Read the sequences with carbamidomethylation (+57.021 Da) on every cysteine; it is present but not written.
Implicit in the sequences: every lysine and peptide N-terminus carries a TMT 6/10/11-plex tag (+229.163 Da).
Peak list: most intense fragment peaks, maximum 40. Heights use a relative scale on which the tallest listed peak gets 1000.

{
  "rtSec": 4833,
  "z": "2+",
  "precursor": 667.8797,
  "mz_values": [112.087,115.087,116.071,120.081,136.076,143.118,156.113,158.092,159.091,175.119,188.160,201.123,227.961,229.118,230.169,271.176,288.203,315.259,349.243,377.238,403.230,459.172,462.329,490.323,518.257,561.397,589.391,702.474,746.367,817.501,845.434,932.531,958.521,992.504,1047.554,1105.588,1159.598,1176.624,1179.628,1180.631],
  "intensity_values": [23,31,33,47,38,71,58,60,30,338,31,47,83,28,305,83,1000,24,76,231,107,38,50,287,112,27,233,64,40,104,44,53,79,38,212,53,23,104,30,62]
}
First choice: FLVLDDDIR (0.99)
Modified residues: only the fixed ones | Molecular formula: C58[13C]4H100N13[15N]O18 | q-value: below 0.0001 | Precursor neutral mass: 1333.745 Da | Stretches of unproven order: none
Peak identities: 112.087 -> Imm-R-NH3 | 120.081 -> Imm-F | 158.092 -> y1-NH3 | 175.119 -> y1 | 201.123 -> int LD-CO | 229.118 -> int LD | 230.169 -> whole tag | 271.176 -> y2-NH3 | 288.203 -> y2 | 349.243 -> a1 | 377.238 -> b1 | 403.230 -> y3 | 459.172 -> int LDDD | 462.329 -> a2 | 490.323 -> b2 | 518.257 -> y4 | 561.397 -> a3 | 589.391 -> b3 | 702.474 -> b4 | 746.367 -> y6 | 817.501 -> b5 | 845.434 -> y7 | 932.531 -> b6 | 958.521 -> y8 | 1047.554 -> b7

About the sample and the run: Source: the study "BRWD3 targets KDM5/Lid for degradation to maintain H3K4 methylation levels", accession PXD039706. Sample from Drosophila melanogaster. The sample: material: embryos; time: 18-24 h after egg laying; extract: anti-HA immunoprecipitation; mixed conditions: BRWD3-HA IP and Oregon-R control IP, 3 replicates each. Digestion protease: trypsin. Spectra were acquired by HCD fragmentation; the instrument was Orbitrap Fusion.